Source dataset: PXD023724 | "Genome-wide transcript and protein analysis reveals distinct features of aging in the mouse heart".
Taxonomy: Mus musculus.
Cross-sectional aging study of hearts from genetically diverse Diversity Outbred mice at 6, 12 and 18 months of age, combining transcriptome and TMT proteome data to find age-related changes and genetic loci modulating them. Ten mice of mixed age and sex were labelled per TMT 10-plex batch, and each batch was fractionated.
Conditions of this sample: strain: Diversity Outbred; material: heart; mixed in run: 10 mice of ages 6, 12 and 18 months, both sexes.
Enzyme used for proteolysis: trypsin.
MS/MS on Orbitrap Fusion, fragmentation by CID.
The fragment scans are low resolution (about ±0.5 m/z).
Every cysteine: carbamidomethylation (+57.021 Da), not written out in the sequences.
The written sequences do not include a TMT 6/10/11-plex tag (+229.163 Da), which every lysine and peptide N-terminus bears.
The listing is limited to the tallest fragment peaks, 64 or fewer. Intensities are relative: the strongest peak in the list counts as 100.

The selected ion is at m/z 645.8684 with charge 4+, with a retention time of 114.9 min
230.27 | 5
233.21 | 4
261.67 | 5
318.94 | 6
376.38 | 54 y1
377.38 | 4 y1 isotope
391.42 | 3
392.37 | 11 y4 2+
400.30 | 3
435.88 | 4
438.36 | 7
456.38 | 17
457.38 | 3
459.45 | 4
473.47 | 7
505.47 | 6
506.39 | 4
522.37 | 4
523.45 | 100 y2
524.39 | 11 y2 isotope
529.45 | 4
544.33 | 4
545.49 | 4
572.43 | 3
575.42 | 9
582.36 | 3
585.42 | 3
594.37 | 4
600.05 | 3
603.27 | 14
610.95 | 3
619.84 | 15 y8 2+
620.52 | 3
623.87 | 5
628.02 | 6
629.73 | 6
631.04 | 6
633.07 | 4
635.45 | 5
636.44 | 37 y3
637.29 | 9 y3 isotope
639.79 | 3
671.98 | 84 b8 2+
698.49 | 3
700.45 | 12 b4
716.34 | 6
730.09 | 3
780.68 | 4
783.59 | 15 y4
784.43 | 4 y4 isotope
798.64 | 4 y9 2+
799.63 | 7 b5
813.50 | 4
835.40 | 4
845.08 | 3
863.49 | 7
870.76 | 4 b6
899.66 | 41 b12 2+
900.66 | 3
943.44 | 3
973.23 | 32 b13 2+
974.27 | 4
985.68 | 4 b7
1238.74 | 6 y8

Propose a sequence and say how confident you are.
VLEEVADKPQTEFLM[+15.9949]K [very high]